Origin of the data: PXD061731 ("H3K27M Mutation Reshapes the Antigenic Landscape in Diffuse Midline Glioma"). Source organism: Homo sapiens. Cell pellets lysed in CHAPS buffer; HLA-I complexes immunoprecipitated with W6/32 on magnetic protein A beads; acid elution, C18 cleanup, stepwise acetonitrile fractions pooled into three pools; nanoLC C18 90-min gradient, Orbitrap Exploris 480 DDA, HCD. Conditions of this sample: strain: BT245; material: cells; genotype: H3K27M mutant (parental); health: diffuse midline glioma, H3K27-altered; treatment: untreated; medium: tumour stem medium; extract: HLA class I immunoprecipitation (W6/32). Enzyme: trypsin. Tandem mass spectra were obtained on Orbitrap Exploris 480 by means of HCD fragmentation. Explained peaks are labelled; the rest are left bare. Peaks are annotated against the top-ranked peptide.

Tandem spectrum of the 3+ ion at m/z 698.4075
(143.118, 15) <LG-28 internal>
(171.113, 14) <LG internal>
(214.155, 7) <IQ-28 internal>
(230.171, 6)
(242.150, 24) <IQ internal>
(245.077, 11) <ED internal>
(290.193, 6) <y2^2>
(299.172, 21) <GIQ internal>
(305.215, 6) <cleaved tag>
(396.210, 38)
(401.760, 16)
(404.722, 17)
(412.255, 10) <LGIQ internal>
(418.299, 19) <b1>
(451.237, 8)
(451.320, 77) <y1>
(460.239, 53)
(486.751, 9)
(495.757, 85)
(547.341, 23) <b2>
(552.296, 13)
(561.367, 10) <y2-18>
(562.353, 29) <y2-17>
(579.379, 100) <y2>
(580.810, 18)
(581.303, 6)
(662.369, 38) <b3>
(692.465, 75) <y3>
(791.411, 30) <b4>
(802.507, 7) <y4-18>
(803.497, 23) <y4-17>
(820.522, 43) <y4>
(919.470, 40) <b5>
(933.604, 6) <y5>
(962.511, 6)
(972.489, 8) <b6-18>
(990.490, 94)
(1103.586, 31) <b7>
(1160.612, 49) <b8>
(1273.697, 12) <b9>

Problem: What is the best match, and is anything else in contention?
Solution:
1) (tmtpro)-IEDEQALGIQLQK(tmtpro) (0.99)

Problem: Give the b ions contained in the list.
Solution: b1, b2, b3, b4, b5, b7, b8 and b9.

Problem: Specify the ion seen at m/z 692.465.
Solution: Peak m/z 692.465 -> y3: the last 3 residues (LQK), charge 1+.

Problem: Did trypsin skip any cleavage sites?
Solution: Zero missed sites.